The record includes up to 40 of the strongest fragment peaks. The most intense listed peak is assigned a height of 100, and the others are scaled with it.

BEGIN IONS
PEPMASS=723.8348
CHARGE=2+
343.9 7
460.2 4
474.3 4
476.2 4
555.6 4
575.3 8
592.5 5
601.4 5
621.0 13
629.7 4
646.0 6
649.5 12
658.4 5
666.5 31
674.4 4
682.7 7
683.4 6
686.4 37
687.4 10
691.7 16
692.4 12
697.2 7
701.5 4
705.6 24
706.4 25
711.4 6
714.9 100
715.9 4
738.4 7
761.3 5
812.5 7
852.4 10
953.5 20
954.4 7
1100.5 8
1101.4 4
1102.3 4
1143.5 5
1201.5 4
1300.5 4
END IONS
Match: MGGTM[+15.9949]TNYTEVVK (99%)
Modifications: oxidation on M5; Formula: C60H99N15O22S2; Monoisotopic mass: 1445.6531 Da; Error: +1.4 ppm; Bond coverage: 9 of 12; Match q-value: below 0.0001
What each peak is:
| m/z | ion |
|---|---|
| 474.3 | y(4) |
| 476.2 | b(5)-H2O |
| 575.3 | y(5) |
| 601.4 | y(10)^2+ |
| 621.0 | y(11)-H2O^2+ |
| 649.5 | y(12)-H2O^2+ |
| 658.4 | y(12)^2+ |
| 714.9 | parent-H2O^2+ |
| 738.4 | y(6) |
| 852.4 | y(7) |
| 953.5 | y(8) |
| 954.4 | y(8) M+1 |
| 1100.5 | y(9) |
| 1101.4 | y(9) M+1 |
| 1300.5 | b(12) |

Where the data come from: The specimen is from Magallana gigas. Conditions of this sample: material: gill mitochondria; extract: phosphoprotein-enriched mitochondrial proteins. Digestion enzyme: trypsin. Fragment m/z values are accurate only to about 0.5.